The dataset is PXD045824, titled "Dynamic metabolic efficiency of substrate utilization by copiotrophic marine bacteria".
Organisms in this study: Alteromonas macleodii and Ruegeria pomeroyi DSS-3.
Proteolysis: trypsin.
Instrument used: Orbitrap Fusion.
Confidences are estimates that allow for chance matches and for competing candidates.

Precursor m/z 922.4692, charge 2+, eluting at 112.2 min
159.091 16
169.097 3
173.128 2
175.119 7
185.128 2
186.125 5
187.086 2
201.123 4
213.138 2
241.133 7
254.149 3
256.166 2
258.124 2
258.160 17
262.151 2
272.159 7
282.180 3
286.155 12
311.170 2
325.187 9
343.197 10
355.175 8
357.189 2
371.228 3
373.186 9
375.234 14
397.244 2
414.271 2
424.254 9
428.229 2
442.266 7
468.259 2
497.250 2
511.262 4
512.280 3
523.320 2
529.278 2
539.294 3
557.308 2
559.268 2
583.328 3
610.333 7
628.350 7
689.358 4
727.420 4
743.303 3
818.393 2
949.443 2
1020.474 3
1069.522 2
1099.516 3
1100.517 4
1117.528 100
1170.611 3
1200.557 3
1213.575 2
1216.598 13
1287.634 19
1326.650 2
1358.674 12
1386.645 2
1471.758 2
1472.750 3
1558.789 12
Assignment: WVSLAAVPAMEQADLSR (0.99)
Modified residues: none
Formula: C81H130N22O25S
Monoisotopic mass: 1842.9298 Da
Precursor mass error: -3.2 ppm
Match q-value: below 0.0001
Organism: Ruegeria pomeroyi
Precursor neutral mass: 1842.924 Da
Stretches of unproven order: W1-V2, Q12-D14
Peak identities:
159.091 16 Imm-W
169.097 3 int(PA)
173.128 2 int(SL-28)
175.119 7 y1
185.128 2 int(LA)
186.125 5 none
187.086 2 none
201.123 4 int(SL)
213.138 2 none
241.133 7 none
254.149 3 int(SLA-18)
256.166 2 int(LAA)
258.124 2 none
258.160 17 a2
262.151 2 y2
272.159 7 int(SLA)
282.180 3 none
286.155 12 b2
311.170 2 none
325.187 9 none
343.197 10 int(SLAA)
355.175 8 b3-18
357.189 2 none
371.228 3 int(VSLA)
373.186 9 b3
375.234 14 y3
397.244 2 none
414.271 2 none
424.254 9 none
428.229 2 none
442.266 7 none
468.259 2 b4-18
497.250 2 none
511.262 4 none
512.280 3 none
523.320 2 none
529.278 2 none
539.294 3 b5-18
557.308 2 b5
559.268 2 y10(2+)
583.328 3 none
610.333 7 b6-18
628.350 7 b6
689.358 4 y6
727.420 4 b7
743.303 3 none
818.393 2 y7
949.443 2 y8
1020.474 3 y9
1069.522 2 none
1099.516 3 y10-18
1100.517 4 none
1117.528 100 y10
1170.611 3 none
1200.557 3 none
1213.575 2 none
1216.598 13 y11
1287.634 19 y12
1326.650 2 none
1358.674 12 y13
1386.645 2 none
1471.758 2 y14
1472.750 3 y14 M+1
1558.789 12 y15